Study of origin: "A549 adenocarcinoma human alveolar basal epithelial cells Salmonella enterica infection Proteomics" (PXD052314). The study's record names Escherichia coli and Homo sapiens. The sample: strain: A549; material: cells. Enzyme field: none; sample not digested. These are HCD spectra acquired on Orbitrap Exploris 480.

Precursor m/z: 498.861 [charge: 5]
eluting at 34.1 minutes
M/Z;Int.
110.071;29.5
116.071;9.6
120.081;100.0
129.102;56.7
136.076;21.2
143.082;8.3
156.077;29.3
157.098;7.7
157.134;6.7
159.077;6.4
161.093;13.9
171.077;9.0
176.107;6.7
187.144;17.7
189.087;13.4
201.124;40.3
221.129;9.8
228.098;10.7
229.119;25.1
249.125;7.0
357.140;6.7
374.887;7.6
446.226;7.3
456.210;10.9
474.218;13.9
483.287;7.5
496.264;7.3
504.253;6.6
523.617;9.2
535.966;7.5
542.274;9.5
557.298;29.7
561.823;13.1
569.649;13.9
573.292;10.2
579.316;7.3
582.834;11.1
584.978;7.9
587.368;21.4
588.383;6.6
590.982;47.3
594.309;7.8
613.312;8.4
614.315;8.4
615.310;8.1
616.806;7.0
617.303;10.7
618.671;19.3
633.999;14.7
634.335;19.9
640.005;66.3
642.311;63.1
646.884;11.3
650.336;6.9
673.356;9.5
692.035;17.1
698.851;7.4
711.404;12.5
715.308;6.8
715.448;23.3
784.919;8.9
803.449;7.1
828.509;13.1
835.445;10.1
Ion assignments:
y6	587.368
y8	828.509
y9^2+	483.287
y12^2+	582.834
y13^2+	646.884
y14^2+	711.404
y15^2+	784.919
y15^3+	523.617
y16^2+	835.445
y16^3+	557.298
y17^3+	590.982
y18^3+	640.005
y20^3+	692.035
b2	229.119
b5	474.218
b6	573.292
y16-CH4SO^2+	803.449
b5-H2O	456.210
a2	201.124
a5	446.226
int(GV-CO)	129.102
int(GV)	157.098
int(TG)	159.077
int(ST-CO)	161.093
int(ST-H2O)	171.077
int(ST)	189.087
int(FT-CO)	221.129
int(FT)	249.125
immonium H	110.071
immonium F	120.081
Call: VESTGVFTTM(+15.99)EKAGAHLQGGAKRV
Probability: 99%
Modified residues: oxidation on M10
Chemical formula: C106H176N32O35S
Intensity explained: 60%
Bond coverage: 13 of 23
Neutral mass: 2489.269 Da
Stretches of unproven order: V1-E2, S3-T4, A13-A15, L17-Q18, G19-V24